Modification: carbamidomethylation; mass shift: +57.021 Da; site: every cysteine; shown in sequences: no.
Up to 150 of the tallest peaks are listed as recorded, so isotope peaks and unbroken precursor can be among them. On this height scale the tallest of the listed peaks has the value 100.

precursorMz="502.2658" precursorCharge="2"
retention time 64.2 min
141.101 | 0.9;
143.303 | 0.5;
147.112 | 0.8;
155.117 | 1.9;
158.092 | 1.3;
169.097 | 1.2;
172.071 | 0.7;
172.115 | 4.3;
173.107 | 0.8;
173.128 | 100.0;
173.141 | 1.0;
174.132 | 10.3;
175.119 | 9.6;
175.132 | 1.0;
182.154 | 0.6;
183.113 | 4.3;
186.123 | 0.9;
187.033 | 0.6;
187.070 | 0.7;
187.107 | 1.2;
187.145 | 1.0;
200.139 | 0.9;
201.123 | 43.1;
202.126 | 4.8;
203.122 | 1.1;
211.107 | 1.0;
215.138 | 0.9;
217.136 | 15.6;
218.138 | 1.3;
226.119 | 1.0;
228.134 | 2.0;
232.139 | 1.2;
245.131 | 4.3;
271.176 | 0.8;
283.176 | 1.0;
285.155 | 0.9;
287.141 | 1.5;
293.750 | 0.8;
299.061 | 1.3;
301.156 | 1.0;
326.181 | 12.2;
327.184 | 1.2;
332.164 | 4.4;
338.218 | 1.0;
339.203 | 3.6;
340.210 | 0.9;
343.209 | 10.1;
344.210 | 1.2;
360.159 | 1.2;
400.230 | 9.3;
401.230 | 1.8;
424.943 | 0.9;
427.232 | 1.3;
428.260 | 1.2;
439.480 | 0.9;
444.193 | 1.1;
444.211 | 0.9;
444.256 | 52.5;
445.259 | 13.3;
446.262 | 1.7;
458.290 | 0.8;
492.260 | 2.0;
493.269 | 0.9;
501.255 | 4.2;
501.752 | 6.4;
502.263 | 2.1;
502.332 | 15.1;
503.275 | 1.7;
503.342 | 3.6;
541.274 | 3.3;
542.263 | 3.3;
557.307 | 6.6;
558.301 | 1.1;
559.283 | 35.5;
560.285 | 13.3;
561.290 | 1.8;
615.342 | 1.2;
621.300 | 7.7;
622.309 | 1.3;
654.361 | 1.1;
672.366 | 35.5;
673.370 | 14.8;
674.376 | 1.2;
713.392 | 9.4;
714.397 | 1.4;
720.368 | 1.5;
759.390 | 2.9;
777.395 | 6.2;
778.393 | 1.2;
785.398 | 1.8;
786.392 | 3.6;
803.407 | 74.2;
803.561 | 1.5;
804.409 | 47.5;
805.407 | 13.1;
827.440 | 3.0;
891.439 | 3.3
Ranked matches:
* TVMLDTPAR (0.99)
Modifications: none; Elemental formula: C42H74N12O14S; Error: +0.2 ppm; Matched intensity: 80%; Cleavages seen: 6 of 8; From protein: Uncharacterized protein (B9G79_08125, A0A1Z3N7T7); Location: 173-181; Organism: Bdellovibrio bacteriovorus; Neutral mass: 1002.517 Da; Order not fixed by the main ion series: T1-V2, P7-A8
Peaks accounted for: a(2) at 173.128, y(7) at 803.407, y(4) at 444.256, y(7) iso1 at 804.409, b(2) at 201.123, y(5) at 559.283, y(6) at 672.366, int(ML-CO) at 217.136, y(6) iso1 at 673.370, y(5) iso1 at 560.285, y(4) iso1 at 445.259, y(7) iso2 at 805.407, y(3)-NH3 at 326.181, a(2) iso1 at 174.132, y(3) at 343.209, y(1) at 175.119, b(2) iso1 at 202.126, b(3) at 332.164, int(ML) at 245.131, b(2)-H2O at 183.113, y(5)-H2O at 541.274, b(5)-H2O at 542.263, prec²⁺ at 502.263, y(5) iso2 at 561.290, y(7)-H2O at 785.398, y(4) iso2 at 446.262, b(4)-H2O at 427.232, y(1)-NH3 at 158.092, int(ML-CO) iso1 at 218.138, y(6) iso2 at 674.376, int(MLD) at 360.159, y(3) iso1 at 344.210, y(3)-NH3 iso1 at 327.184, int(PA) at 169.097, y(6)-H2O at 654.361, int(PA-CO) at 141.101

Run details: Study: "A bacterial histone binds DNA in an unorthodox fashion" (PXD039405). The protease here was trypsin. The technique used to fragment the peptides was HCD.